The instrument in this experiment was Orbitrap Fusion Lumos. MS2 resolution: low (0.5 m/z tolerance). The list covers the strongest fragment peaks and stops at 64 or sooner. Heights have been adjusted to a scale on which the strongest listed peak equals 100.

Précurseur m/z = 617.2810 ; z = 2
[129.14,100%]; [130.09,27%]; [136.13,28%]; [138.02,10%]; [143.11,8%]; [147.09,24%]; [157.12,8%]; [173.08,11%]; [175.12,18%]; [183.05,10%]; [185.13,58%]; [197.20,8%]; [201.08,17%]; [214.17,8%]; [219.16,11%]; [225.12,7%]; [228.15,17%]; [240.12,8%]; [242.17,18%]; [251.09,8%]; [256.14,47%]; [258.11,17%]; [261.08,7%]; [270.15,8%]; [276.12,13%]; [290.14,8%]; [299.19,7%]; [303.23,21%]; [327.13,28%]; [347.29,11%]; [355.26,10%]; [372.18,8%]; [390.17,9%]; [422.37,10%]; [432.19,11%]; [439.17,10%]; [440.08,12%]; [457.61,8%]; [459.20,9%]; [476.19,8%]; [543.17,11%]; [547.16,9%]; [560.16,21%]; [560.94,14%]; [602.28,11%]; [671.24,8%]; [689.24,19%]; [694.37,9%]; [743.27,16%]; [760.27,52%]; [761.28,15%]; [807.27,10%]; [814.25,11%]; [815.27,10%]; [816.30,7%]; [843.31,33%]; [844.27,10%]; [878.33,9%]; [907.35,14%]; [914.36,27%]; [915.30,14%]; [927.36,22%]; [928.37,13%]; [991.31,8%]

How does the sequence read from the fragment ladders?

Converting the precursor at m/z 617.2810 (2+) to neutral mass gives 1232.547 Da.

With water plus a proton (19.018) as the starting point, the y ladder from the C-terminus reads:
y1 175.12: +156.10 = R
y ion 303.23: +128.11 = a gap (could be K/Q, or A + G, in either order)
y ion 432.19: +128.96 = E
y ion 560.16: +127.97 = K/Q
y ion 689.24: +129.08 = E
y ion 760.27: +71.03 = A
y ion 907.35: +147.08 = tentatively F, or M(+15.99)
Remaining mass between the last y ion and MH+: 326.20 = tentatively Y + Y

The b-ion series, read from the N-terminus, with a start of 1.007 (one proton):
b2 185.13: +184.12 = a gap (could be A + L/I, or P + S, in either order)
b3 256.14: +71.01 = A
b4 327.13: +70.99 = A

Reading, N- to C-terminus: <184.12>AA<147.08>AE(K/Q)E<128.11>R (unresolved stretches are given as masses).

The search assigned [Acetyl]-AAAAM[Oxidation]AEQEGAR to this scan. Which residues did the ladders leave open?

184.12 Da is [Acetyl]-AA, whose residues add up to 184.085.
147.08 Da is M[Oxidation], whose residues add up to 147.035.
128.11 Da is GA, whose residues add up to 128.059.
Whole peptide: calculated 1232.546 Da, measured 1232.547.

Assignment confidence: very high, 99%
Annotation:
y1 175.12
b2 185.13
a3 or y2-H2O 228.15
b3 256.14
a4 299.19
y3 303.23
b4 327.13
y4 432.19
y5-NH3 543.17
y5 560.16
y6-H2O 671.24
y6 689.24
y7-NH3 743.27
y7 760.27
y7 isotope 761.28
y8 907.35
b9-NH3 914.36
b9-NH3 isotope 915.30